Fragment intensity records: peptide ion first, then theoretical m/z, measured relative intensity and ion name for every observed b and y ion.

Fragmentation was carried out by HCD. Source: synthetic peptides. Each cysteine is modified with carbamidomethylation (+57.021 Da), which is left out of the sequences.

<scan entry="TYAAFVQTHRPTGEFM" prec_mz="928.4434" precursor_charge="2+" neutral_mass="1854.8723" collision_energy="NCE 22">
<moz>265.118 336.155 407.193 554.261 653.329 681.291 687.352 725.351 760.869 780.384 781.388 796.388 837.392 853.918 974.451 1019.495 1075.499 1175.596 1203.557 1302.626 1449.694</moz>
<intensity>25 30 42 31 27 68 19 27 44 100 33 59 60 91 51 27 45 79 82 39 30</intensity>
<label>"b2" "b3" "b4" "b5" "b6" "y6" "b12(2+)" "y12(2+)" "y13(2+)" "b14(2+)" "b7" "y14(2+)" "y7" "b15(2+)" "y8" "b9" "y9" "b10" "y10" "y11" "y12"</label>
</scan>

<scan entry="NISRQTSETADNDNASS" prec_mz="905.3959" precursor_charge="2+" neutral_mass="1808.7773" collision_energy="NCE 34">
<moz>106.050 193.082 228.134 264.119 315.166 378.162 458.728 471.267 493.189 509.252 544.770 599.326 602.284 607.232 659.305 700.374 716.819 748.316 773.840 787.406 791.832 793.296 809.359 916.448 1017.496 1088.533 1203.560 1317.603 1432.630 1495.625 1546.673 1582.658 1617.710</moz>
<intensity>3 16 28 3 4 4 4 26 1 7 3 26 8 2 3 48 22 2 7 31 9 2 59 100 58 65 69 21 29 2 7 9 3</intensity>
<label>"y1" "y2" "b2" "y3" "b3" "y4" "b8(2+)" "b4" "y5" "b9(2+)" "b10(2+)" "b5" "b11(2+)" "y6" "b12(2+)" "b6" "b13(2+)" "y14(2+)" "b14(2+)" "b7" "y15(2+)" "y8" "b15(2+)" "b8" "b9" "b10" "b11" "b12" "b13" "y14" "b14" "y15" "b15"</label>
</scan>

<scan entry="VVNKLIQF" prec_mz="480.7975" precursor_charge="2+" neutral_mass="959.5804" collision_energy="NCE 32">
<moz>166.086 199.144 294.145 313.187 407.229 441.282 520.313 554.366 648.408 667.450 762.451 795.509 861.519</moz>
<intensity>100 79 31 20 10 23 6 79 21 41 95 8 27</intensity>
<label>"y1" "b2" "y2" "b3" "y3" "b4" "y4" "b5" "y5" "b6" "y6" "b7" "y7"</label>
</scan>

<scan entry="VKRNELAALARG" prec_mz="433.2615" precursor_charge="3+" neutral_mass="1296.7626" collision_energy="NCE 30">
<moz>208.634 232.140 244.153 249.661 303.178 314.182 370.724 406.243 416.262 441.761 487.299 498.315 535.807 558.336 599.854 627.357 671.420 740.441 811.478 882.516</moz>
<intensity>2 2 2 1 25 10 22 14 44 6 86 5 24 100 43 19 6 8 6 3</intensity>
<label>"y4(2+)" "y2" "y5(2+)" "b4(2+)" "y3" "b5(2+)" "b6(2+)" "b7(2+)" "y4" "b8(2+)" "y5" "b4" "y10(2+)" "y6" "y11(2+)" "b5" "y7" "b6" "b7" "b8"</label>
</scan>

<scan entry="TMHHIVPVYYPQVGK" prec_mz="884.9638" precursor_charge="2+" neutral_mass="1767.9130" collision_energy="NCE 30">
<moz>147.113 204.134 303.203 370.154 507.213 528.314 620.297 621.310 691.377 700.390 719.366 768.920 854.441 1050.562 1078.550 1149.630 1241.614 1262.714 1399.773</moz>
<intensity>6 18 20 56 50 72 54 6 31 6 94 33 16 100 18 41 23 27 21</intensity>
<label>"y1" "y2" "y3" "b3" "b4" "y5" "b5" "b10(2+)" "y6" "y12(2+)" "b6" "y13(2+)" "y7" "y9" "b9" "y10" "b10" "y11" "y12"</label>
</scan>

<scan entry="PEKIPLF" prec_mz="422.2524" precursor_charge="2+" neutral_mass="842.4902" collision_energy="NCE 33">
<moz>166.086 227.103 279.170 283.171 339.713 355.198 376.223 468.282 489.307 565.334 617.402 678.419</moz>
<intensity>95 37 23 100 22 43 63 84 4 27 5 12</intensity>
<label>"y1" "b2" "y2" "b5(2+)" "b6(2+)" "b3" "y3" "b4" "y4" "b5" "y5" "b6"</label>
</scan>

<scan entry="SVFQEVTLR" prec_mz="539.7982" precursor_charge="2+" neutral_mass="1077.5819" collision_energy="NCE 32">
<moz>175.119 187.108 288.203 334.176 373.214 389.251 446.748 488.319 617.362 745.420 892.489</moz>
<intensity>9 28 5 4 4 18 10 31 88 58 100</intensity>
<label>"y1" "b2" "y2" "b3" "y6(2+)" "y3" "y7(2+)" "y4" "y5" "y6" "y7"</label>
</scan>

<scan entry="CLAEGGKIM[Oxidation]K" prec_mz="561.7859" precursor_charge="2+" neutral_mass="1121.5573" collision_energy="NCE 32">
<moz>147.113 274.122 294.148 345.159 389.710 407.232 425.229 474.202 481.771 488.733 535.327 592.349 649.370 716.340 778.413 829.424 849.450 962.534 976.459</moz>
<intensity>8 65 13 48 2 8 8 7 6 3 2 6 41 2 34 4 100 6 3</intensity>
<label>"y1" "b2" "y2" "b3" "y7(2+)" "y3" "y8(2+)" "b4" "y9(2+)" "b9(2+)" "y4" "y5" "y6" "b7" "y7" "b8" "y8" "y9" "b9"</label>
</scan>